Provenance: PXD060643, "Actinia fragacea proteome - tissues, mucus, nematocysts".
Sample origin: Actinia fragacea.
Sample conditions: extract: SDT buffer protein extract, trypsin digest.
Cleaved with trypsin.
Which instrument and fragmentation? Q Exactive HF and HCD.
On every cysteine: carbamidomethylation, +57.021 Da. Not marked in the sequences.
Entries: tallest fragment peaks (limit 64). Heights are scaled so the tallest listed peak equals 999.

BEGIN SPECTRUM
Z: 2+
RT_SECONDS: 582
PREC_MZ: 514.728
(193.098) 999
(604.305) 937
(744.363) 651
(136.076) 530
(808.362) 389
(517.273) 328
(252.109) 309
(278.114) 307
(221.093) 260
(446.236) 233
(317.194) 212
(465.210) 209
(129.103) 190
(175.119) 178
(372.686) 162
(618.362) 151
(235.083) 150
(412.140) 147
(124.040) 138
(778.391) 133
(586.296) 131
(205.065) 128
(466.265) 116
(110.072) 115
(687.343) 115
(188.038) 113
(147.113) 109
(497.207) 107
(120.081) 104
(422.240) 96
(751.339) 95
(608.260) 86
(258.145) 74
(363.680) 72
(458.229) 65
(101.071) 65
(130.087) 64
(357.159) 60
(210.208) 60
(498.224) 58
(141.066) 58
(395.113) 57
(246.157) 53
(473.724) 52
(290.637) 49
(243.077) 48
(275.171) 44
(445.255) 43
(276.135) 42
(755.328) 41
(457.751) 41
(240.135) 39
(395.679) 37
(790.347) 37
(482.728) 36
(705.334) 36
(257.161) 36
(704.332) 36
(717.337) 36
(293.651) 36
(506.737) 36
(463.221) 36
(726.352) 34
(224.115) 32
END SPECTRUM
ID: GYGM[Oxidation]SAEAAR
Probability correct: 0.99
Elemental formula: C41H65N13O16S | Calculated mass: 1027.4393 Da | Explained intensity: 60% | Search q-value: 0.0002 | Source protein: Myophilin-like (LOC116290245, A0A6P8HDH6) | Residues: 7-16 | Order not fixed by the main ion series: G1-Y2
Annotation:
  136.076 Y immonium
  175.119 y1+
  193.098 a2+
  205.065 int(GM[Oxidation])
  221.093 b2+
  246.157 y2+
  278.114 b3+
  293.651 y6-H2O++
  317.194 y3+
  395.679 y8-H2O++
  446.236 y4+
  482.728 precursor-CH4SO++
  517.273 y5+
  586.296 y6-H2O+
  604.305 y6+
  687.343 y7-CH4SO+
  744.363 y8-CH4SO+
  751.339 y7+
  790.347 y8-H2O+
  808.362 y8+